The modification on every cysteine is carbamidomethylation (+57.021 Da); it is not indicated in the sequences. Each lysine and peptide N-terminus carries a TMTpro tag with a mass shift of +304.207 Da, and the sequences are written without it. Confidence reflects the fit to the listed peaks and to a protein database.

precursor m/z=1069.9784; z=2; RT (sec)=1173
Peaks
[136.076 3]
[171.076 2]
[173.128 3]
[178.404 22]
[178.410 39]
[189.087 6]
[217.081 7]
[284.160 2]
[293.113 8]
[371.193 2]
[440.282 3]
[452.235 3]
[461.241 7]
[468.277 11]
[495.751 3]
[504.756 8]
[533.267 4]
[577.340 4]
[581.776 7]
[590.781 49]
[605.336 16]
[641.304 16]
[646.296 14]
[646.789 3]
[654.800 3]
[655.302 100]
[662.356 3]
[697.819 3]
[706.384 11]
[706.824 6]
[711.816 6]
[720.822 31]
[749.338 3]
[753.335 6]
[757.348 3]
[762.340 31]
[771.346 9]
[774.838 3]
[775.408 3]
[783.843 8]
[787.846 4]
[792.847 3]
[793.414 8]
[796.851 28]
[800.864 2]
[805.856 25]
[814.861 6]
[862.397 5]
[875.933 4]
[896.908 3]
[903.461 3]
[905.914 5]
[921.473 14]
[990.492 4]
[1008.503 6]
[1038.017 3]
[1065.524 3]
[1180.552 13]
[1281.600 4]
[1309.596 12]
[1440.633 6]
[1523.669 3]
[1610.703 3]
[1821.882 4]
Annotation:
| m/z | ion |
|---|---|
| 468.277 | b1 +Y |
| 605.336 | b2 +H |
| 706.384 | b3 +T |
| 793.414 | b4 +S |
| 921.473 | b5 +Q |
| 1008.503 | b6 +S |
| 1065.524 | b7 +G |
| 1180.552 | b8 +D |
| 590.781 | b8^2+ |
| 1309.596 | b9 +E |
| 655.302 | b9^2+ |
| 1440.633 | b10 +M |
| 720.822 | b10^2+ |
| 771.346 | b11^2+ +T |
| 814.861 | b12^2+ +S |
| 293.113 | y2-H2O |
| 775.408 | b4-H2O |
| 903.461 | b5-H2O |
| 990.492 | b6-H2O |
| 581.776 | b8-H2O^2+ |
| 646.296 | b9-H2O^2+ |
| 646.789 | b9-NH3^2+ |
| 711.816 | b10-H2O^2+ |
| 1523.669 | b11-H2O |
| 762.340 | b11-H2O^2+ |
| 1610.703 | b12-H2O |
| 805.856 | b12-H2O^2+ |
| 862.397 | b13-H2O^2+ |
| 905.914 | b14-H2O^2+ |
| 440.282 | a1 |
| 577.340 | a2 |
| 1281.600 | a9 |
| 171.076 | internal TS-H2O |
| 189.087 | internal TS |
| 217.081 | internal SE |
| 136.076 | Imm-Y |
Putative peptide: YHTSQSGDEMTSLSEY
Match confidence: 0.99
PTMs: only the fixed ones | Molecular formula: C84[13C]7H136N20[15N]2O35S | Monoisotopic mass: 2137.9435 Da | Precursor error: -0.6 ppm | Share of listed intensity explained: 69% | From protein: Heat shock protein HSP 90-beta (HSP90AB1, P08238) | Residues: 457-472 | Neutral mass: 2137.942 Da | Order not fixed by the main ion series: L13-Y16

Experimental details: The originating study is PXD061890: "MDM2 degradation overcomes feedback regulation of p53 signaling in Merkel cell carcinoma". The sample was prepared from Homo sapiens. Cleaved with trypsin. Spectra from Orbitrap Fusion Lumos, fragmentation method HCD.